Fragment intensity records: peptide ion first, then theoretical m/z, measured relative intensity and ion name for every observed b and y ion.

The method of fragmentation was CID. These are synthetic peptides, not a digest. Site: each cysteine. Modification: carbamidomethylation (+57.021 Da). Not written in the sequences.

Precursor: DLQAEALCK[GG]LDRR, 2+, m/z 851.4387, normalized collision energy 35
331.220 23 y_2
357.177 2 b_3
428.214 2 b_4
481.253 1 y_6++
537.795 1 y_7++
557.257 2 b_5
573.314 14 y_8++
628.294 4 b_6
637.835 2 y_9++
673.354 3 y_10++
737.383 5 y_11++
741.378 5 b_7
764.383 2 b_12++
793.925 100 y_12++
801.469 1 y_5
901.408 5 b_8
1143.546 2 b_9
1256.630 5 b_10
1371.657 21 b_11
1527.758 4 b_12

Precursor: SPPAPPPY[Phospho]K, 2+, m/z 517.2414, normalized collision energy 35
185.092 12 b_2
282.145 6 b_3
341.154 18 y_5++
353.182 58 b_4
390.142 3 y_2
425.199 50 y_7++
450.235 3 b_5
473.725 15 y_8++
487.195 2 y_3
547.287 1 b_6
584.248 5 y_4
681.301 100 y_5
752.338 9 y_6
849.391 68 y_7
887.370 1 b_8

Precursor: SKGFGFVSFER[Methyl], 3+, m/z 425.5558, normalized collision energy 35
189.135 2 y_1
216.134 10 b_2
233.126 6 y_3++
276.642 56 y_4++
312.661 9 b_6++
318.177 18 y_2
326.177 28 y_5++
362.195 81 b_7++
399.711 1 y_6++
405.711 36 b_8++
420.224 1 b_4
465.246 32 y_3
477.246 2 b_5
479.245 7 b_9++
530.267 4 y_9++
543.766 5 b_10++
552.278 100 y_4
624.314 31 b_6
651.346 6 y_5
723.382 24 b_7
810.414 2 b_8

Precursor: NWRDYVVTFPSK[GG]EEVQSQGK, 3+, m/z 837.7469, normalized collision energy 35
274.145 1 y_5++
301.130 1 b_2
332.193 1 y_3
419.225 8 y_4
452.722 1 y_8++
457.231 2 b_3
467.233 1 b_7++
517.756 2 b_8++
547.283 8 y_5
572.258 3 b_4
573.791 9 y_9++
591.291 2 b_9++
617.307 4 y_10++
639.817 2 b_10++
646.352 7 y_6
665.833 100 y_11++
683.333 2 b_11++
735.321 7 b_5
739.368 32 y_12++
775.394 11 y_7
789.892 10 y_13++
804.402 5 b_12++
868.923 1 b_13++
888.960 2 y_15++
904.437 15 y_8
933.458 23 b_7
970.492 2 y_16++
982.979 3 b_15++
1028.005 1 y_17++
1034.505 22 b_8
1047.008 6 b_16++
1090.524 2 b_17++
1106.056 12 y_18++
1146.575 7 y_9
1154.553 7 b_18++
1181.574 48 b_9
1183.064 29 b_19++
1199.095 1 y_19++
1233.607 7 y_10
1330.660 28 y_11
1365.659 1 b_11
1477.728 2 y_12
1578.776 1 y_13

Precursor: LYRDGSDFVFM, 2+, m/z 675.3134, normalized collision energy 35
297.127 39 y_2
396.195 2 y_3
433.256 4 b_3
477.719 3 b_8++
527.254 15 b_9++
537.240 4 y_9++
543.264 3 y_4
548.283 2 b_4
600.788 58 b_10++
605.304 2 b_5
658.291 2 y_5
692.336 2 b_6
807.363 7 b_7
917.371 2 y_8
954.432 15 b_8
1053.500 100 b_9
1073.472 3 y_9
1200.568 10 b_10

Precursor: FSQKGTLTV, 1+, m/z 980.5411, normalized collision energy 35
363.166 4 b_3
491.261 9 b_4
548.283 9 b_5
618.382 26 y_6
649.330 19 b_6
746.441 5 y_7
762.414 100 b_7
833.473 3 y_8
863.462 57 b_8

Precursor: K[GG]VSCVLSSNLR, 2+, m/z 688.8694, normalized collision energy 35
288.203 2 y_2
342.214 24 b_2
394.735 2 y_7++
401.218 7 b_6++
402.246 5 y_3
429.246 45 b_3
474.750 3 y_8++
488.250 3 b_8++
489.278 19 y_4
518.266 6 y_9++
545.271 5 b_9++
567.800 4 y_10++
576.310 48 y_5
589.276 11 b_4
601.814 3 b_10++
788.462 15 y_7
801.429 25 b_6
888.461 7 b_7
948.493 21 y_8
975.493 5 b_8
1035.525 100 y_9
1089.536 2 b_9
1134.594 6 y_10
1202.620 4 b_10

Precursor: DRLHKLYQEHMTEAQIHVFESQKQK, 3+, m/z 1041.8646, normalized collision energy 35
385.219 3 b_3
403.266 3 y_3
522.278 6 b_4
531.325 2 y_4
565.801 3 y_9++
592.315 2 b_9++
618.357 15 y_5
622.343 3 y_10++
650.373 6 b_5
660.844 10 b_10++
686.373 1 y_11++
721.891 5 y_12++
726.364 16 b_11++
747.400 9 y_6
763.457 7 b_6
776.888 6 b_12++
786.412 2 y_13++
836.936 7 y_14++
841.409 25 b_13++
876.928 19 b_14++
894.468 44 y_7
902.457 9 y_15++
926.521 9 b_7
940.957 72 b_15++
970.986 11 y_16++
993.536 100 y_8
997.499 90 b_16++
1054.579 6 b_8
1066.029 42 b_17++
1099.537 3 y_18++
1115.563 55 b_18++
1130.595 50 y_9
1181.068 12 y_19++
1183.622 17 b_9
1189.097 19 b_19++
1237.610 7 y_20++
1243.679 20 y_10
1253.618 41 b_20++
1297.134 4 b_21++
1301.658 5 y_21++
1320.681 7 b_10
1361.164 20 b_22++
1370.187 7 y_22++
1371.738 9 y_11
1425.211 40 b_23++
1426.729 24 y_23++
1442.775 12 y_12
1451.721 5 b_11
1489.240 2 b_24++
1571.818 4 y_13
1672.865 6 y_14
1681.812 4 b_13
1752.849 1 b_14
1803.906 2 y_15
1880.907 1 b_15
1993.991 2 b_16

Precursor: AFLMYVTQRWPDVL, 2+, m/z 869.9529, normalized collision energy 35
443.250 46 y_4
626.301 23 b_5
629.329 42 y_5
638.838 4 y_10++
648.832 8 b_10++
697.358 8 b_11++
704.358 8 y_11++
725.369 15 b_6
754.871 19 b_12++
760.900 50 y_12++
785.430 27 y_6
804.406 92 b_13++
826.417 27 b_7
834.434 12 y_13++
913.489 8 y_7
954.475 12 b_8
1014.537 19 y_8
1110.576 50 b_9
1113.605 12 y_9
1276.668 8 y_10
1296.656 100 b_10

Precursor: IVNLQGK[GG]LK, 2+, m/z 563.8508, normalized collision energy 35
213.160 20 b_2
260.197 15 y_2
280.182 1 y_4++
327.203 45 b_3
400.753 4 y_6++
434.256 6 b_7++
440.287 31 b_4
457.775 81 y_7++
490.798 5 b_8++
502.335 14 y_3
507.309 82 y_8++
559.356 14 y_4
625.367 5 b_6
687.415 68 y_5
800.499 32 y_6
867.505 16 b_7
914.542 100 y_7
980.589 26 b_8
1013.610 4 y_8

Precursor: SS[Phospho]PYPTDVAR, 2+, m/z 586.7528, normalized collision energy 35
175.119 4 y_1
246.156 4 y_2
255.038 4 b_2
345.224 6 y_3
411.211 2 y_7++
460.251 100 y_4
515.154 18 b_4
543.237 6 y_9++
561.299 4 y_5
612.207 1 b_5
658.352 52 y_6
713.254 2 b_6
821.415 23 y_7
828.281 2 b_7
918.468 8 y_8
998.387 2 b_9